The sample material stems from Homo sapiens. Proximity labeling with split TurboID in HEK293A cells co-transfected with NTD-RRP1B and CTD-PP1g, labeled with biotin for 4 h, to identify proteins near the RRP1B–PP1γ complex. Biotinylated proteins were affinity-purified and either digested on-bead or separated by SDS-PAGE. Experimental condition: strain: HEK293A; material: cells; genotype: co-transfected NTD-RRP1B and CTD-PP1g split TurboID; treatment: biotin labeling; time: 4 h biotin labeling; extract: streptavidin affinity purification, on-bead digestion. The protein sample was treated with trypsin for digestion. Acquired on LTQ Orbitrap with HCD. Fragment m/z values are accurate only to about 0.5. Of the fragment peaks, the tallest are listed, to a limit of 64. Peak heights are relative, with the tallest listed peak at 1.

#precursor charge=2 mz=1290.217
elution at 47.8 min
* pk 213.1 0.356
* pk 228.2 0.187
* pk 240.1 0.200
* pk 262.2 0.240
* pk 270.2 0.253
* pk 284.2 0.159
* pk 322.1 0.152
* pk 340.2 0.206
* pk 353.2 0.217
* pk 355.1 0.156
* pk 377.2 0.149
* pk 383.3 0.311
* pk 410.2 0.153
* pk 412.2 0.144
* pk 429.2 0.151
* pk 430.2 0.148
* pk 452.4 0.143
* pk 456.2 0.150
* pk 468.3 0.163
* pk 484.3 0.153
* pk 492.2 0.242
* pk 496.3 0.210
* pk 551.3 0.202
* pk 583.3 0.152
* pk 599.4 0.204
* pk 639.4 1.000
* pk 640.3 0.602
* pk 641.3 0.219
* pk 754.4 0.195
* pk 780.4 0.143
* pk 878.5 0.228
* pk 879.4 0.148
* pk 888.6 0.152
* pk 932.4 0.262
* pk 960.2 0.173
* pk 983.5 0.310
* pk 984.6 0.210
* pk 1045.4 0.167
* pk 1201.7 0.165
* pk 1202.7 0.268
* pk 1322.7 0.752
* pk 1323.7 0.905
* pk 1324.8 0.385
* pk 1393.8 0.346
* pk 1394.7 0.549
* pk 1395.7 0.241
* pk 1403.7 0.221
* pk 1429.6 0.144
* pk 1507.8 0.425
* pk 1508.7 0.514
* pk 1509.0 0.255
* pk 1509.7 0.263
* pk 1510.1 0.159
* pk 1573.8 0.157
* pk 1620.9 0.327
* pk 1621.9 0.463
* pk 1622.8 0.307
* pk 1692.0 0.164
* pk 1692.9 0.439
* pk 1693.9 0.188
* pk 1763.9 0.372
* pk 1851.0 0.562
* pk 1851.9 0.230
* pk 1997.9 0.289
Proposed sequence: LVLGLSFSAALNAPIEKTDFGIFR
Match probability: 0.99
Next best: none
Modified residues: none | Formula: C121H191N29O33 | Share of listed intensity explained: 31% | Bonds covered: 14 of 23 | Taxon: Homo sapiens | Residues the ladder does not order: L1-V2, L3-G4, F7-A9, P14-E16, K17-T18, G21-I22, F23-R24
What each peak is:
* pk 213.1 0.356 "b2"
* pk 228.2 0.187 "?"
* pk 240.1 0.200 "?"
* pk 262.2 0.240 "?"
* pk 270.2 0.253 "?"
* pk 284.2 0.159 "?"
* pk 322.1 0.152 "y2"
* pk 340.2 0.206 "?"
* pk 353.2 0.217 "?"
* pk 355.1 0.156 "?"
* pk 377.2 0.149 "?"
* pk 383.3 0.311 "b4"
* pk 410.2 0.153 "?"
* pk 412.2 0.144 "?"
* pk 429.2 0.151 "?"
* pk 430.2 0.148 "?"
* pk 452.4 0.143 "?"
* pk 456.2 0.150 "?"
* pk 468.3 0.163 "a5"
* pk 484.3 0.153 "?"
* pk 492.2 0.242 "y4"
* pk 496.3 0.210 "b5"
* pk 551.3 0.202 "?"
* pk 583.3 0.152 "b6"
* pk 599.4 0.204 "?"
* pk 639.4 1.000 "y5"
* pk 640.3 0.602 "?"
* pk 641.3 0.219 "?"
* pk 754.4 0.195 "y6"
* pk 780.4 0.143 "?"
* pk 878.5 0.228 "?"
* pk 879.4 0.148 "?"
* pk 888.6 0.152 "b9"
* pk 932.4 0.262 "?"
* pk 960.2 0.173 "?"
* pk 983.5 0.310 "y8"
* pk 984.6 0.210 "y8 13C"
* pk 1045.4 0.167 "?"
* pk 1201.7 0.165 "?"
* pk 1202.7 0.268 "?"
* pk 1322.7 0.752 "y11"
* pk 1323.7 0.905 "?"
* pk 1324.8 0.385 "?"
* pk 1393.8 0.346 "y12"
* pk 1394.7 0.549 "?"
* pk 1395.7 0.241 "?"
* pk 1403.7 0.221 "?"
* pk 1429.6 0.144 "?"
* pk 1507.8 0.425 "y13"
* pk 1508.7 0.514 "?"
* pk 1509.0 0.255 "?"
* pk 1509.7 0.263 "?"
* pk 1510.1 0.159 "?"
* pk 1573.8 0.157 "?"
* pk 1620.9 0.327 "y14"
* pk 1621.9 0.463 "?"
* pk 1622.8 0.307 "?"
* pk 1692.0 0.164 "y15"
* pk 1692.9 0.439 "?"
* pk 1693.9 0.188 "?"
* pk 1763.9 0.372 "?"
* pk 1851.0 0.562 "?"
* pk 1851.9 0.230 "?"
* pk 1997.9 0.289 "?"